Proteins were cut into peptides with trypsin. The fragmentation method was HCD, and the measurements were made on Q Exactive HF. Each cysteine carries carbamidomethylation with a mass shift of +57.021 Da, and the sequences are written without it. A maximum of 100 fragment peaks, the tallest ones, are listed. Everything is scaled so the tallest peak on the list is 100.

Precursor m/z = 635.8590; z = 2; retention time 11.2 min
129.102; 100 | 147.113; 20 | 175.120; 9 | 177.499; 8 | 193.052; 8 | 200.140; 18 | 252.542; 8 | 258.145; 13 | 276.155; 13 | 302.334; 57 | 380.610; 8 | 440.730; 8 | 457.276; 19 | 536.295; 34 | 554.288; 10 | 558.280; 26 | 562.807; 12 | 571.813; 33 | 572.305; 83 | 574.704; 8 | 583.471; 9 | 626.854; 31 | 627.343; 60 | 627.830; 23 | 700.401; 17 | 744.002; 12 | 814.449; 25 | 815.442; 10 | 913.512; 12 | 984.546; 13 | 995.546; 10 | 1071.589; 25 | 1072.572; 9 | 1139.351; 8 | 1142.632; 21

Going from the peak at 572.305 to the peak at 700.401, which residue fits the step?
Gap 128.096: lysine (K), residue mass 128.095.

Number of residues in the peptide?
A total of 12 residues.

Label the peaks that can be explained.
147.113 (y1) | 276.155 (y2) | 572.305 (y5) | 700.401 (y6) | 814.449 (y7) | 913.512 (y8) | 984.546 (y9) | 1071.589 (y10) | 536.295 (y10^2) | 1142.632 (y11) | 571.813 (y11^2) | 200.140 (b2) | 457.276 (b5) | 562.807 (b11^2) | 129.102 (y1-H2O) | 258.145 (y2-H2O) | 554.288 (b6-NH3) | 626.854 (precursor-H2O^2) | 627.343 (precursor-NH3^2)

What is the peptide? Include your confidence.
KASAVNKPAQEK [firm, 99%]

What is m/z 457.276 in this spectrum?
The ion at m/z 457.276 is b5, corresponding to the first 5 residues (KASAV), charge 1+.

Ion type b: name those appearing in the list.
b2, b5 and b11.

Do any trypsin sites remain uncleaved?
1, on the C-terminal side of K1.